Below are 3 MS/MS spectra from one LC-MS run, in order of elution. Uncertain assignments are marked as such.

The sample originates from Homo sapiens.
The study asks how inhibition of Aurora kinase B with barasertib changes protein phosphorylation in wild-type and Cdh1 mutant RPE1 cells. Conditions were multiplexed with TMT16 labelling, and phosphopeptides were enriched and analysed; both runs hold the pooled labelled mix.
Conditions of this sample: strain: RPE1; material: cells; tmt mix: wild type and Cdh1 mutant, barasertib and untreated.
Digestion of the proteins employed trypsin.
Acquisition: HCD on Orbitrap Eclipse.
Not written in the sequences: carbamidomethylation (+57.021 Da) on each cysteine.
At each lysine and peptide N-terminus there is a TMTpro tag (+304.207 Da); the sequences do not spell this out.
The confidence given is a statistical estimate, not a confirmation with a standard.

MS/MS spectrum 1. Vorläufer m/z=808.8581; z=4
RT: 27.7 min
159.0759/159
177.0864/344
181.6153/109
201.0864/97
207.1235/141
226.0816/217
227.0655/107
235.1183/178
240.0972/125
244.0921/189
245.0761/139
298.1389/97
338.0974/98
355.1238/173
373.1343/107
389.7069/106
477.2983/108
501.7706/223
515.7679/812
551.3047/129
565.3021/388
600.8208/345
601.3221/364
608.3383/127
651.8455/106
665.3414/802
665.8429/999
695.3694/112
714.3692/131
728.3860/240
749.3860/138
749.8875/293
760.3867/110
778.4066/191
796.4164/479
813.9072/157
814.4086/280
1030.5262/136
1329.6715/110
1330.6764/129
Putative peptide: TAMSTPHVAEPAENEQDEQDENGAEASA (confidence 90%)
Precursor mass error: -1.2 ppm
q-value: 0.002
Order not fixed by the main ion series: T1-A2, P6-H7, P11-A12, N14-A26, S27-A28
Fragment assignments: 159.0759: y2-H2O, 177.0864: y2, 201.0864: int(AE), 207.1235: int(PH-CO), 226.0816: int(EN-H2O), 227.0655: int(DE-H2O), 235.1183: int(PH), 244.0921: int(EN), 245.0761: int(DE), 298.1389: int(AEP), 355.1238: int(ENE-H2O), 373.1343: int(ENE), 477.2983: b2, 515.7679: b7^2, 565.3021: b8^2, 600.8208: b9^2, 601.3221: b9^2 M+1, 608.3383: b3, 665.3414: b10^2, 665.8429: b10^2 M+1, 695.3694: b4, 749.3860: b12^2, 778.4066: b5-H2O, 796.4164: b5, 813.9072: b13^2, 814.4086: b13^2 M+1, 1030.5262: b7, 1329.6715: b10, 1330.6764: b10 M+1

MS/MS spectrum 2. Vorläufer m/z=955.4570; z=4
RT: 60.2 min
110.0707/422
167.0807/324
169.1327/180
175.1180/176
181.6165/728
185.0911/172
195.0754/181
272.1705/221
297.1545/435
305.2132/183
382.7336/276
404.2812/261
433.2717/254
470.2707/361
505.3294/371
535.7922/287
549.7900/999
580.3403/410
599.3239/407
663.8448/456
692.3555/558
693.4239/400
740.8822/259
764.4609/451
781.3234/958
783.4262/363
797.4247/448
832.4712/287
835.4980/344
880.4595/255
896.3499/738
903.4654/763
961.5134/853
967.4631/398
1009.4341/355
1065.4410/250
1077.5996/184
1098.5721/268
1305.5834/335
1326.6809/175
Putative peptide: VTPTEEHVEGPLPS(ph)PVTNGTSPAQLN(deam)GGSACSSR (confidence 90%)
Precursor mass error: +5.2 ppm
Order not fixed by the main ion series: P3-E5, P13-S21, P22-Q24, G27-S33
Fragment assignments: 110.0707: immonium H, 167.0807: int(SP-H2O), 175.1180: y1, 185.0911: int(SP), 297.1545: int(PAQ), 305.2132: cleaved tag, 404.2812: b1, 505.3294: b2, 549.7900: b7^2, 599.3239: b8^2, 663.8448: b9^2, 692.3555: b10^2, 740.8822: b11^2, 781.3234: y8, 797.4247: b12^2, 832.4712: b5, 880.4595: b14-H3PO4^2, 896.3499: y9, 961.5134: b6, 1009.4341: y10, 1098.5721: b7, 1305.5834: y13, 1326.6809: b9

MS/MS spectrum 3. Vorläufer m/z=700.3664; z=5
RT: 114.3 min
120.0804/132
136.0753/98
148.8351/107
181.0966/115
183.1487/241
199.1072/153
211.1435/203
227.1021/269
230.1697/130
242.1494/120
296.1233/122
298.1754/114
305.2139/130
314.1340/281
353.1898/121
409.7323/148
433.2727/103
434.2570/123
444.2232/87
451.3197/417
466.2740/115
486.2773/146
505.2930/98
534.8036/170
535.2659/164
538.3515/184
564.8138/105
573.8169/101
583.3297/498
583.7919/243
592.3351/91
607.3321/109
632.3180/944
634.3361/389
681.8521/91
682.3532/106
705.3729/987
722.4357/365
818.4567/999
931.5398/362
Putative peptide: EAEALLQSM(ox)GLTPESPIVPPPMS(ph)PSSK (confidence 55%) or EAEALLQSMGLTPESPIVPPPM(ox)S(ph)PSSK (confidence 20%) or EAEALLQSM(ox)GLTPES(ph)PIVPPPMSPSSK (confidence 5%) or EAEALLQS(ph)M(ox)GLTPESPIVPPPMSPSSK (confidence 5%)
Fragment assignments (best match): 181.0966: int(TP-H2O), 183.1487: int(PI-CO), 199.1072: int(TP), 211.1435: int(PI), 227.1021: int(PE), 242.1494: int(LQ), 296.1233: int(PES-H2O), 298.1754: int(SPI), 305.2139: cleaved tag, 314.1340: int(PES), 434.2570: b1, 451.3197: y1, 505.2930: b2, 538.3515: y2, 607.3321: y9-H3PO4^2, 634.3361: b3, 705.3729: b4, 722.4357: y4, 818.4567: b5, 931.5398: b6